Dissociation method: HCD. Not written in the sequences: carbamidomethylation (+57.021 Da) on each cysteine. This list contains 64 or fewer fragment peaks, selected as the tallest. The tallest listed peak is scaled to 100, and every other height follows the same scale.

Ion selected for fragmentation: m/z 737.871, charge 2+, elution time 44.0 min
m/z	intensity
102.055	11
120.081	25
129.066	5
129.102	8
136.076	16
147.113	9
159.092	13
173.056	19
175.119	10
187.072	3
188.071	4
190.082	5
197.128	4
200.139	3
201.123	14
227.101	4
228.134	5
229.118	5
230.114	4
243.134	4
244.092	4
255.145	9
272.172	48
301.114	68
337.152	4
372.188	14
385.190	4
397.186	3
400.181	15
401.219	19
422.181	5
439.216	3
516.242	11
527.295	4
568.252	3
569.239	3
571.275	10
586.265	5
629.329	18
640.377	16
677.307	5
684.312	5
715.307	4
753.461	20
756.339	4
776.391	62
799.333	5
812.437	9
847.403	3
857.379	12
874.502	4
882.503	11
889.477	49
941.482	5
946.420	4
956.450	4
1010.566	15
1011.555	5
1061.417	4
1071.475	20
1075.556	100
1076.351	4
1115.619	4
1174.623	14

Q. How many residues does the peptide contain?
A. 12 residues in total.

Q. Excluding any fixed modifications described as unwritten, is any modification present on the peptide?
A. No modifications to list.

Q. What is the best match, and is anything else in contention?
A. GDQVWLFIDEPR (almost certain)

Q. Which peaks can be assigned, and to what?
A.
102.055: E immonium
120.081: F immonium
159.092: W immonium
173.056: b2
175.119: y1
200.139: int QV-CO
201.123: int ID-CO
227.101: int EP
228.134: int QV
229.118: int ID
244.092: int DQ
255.145: y2-NH3
272.172: y2
301.114: b3
372.188: a4
400.181: b4
401.219: y3
516.242: y4
527.295: int QVWL
568.252: b5-H2O
569.239: b5-NH3
586.265: b5
629.329: y5
776.391: y6
889.477: y7
941.482: b8-H2O
1075.556: y8
1174.623: y9

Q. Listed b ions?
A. b2, b3, b4 and b5.

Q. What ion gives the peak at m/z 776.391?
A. That peak, m/z 776.391, is y6: the last 6 residues (FIDEPR), charge 1+.

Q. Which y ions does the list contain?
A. y1, y2, y3, y4, y5, y6, y7, y8 and y9.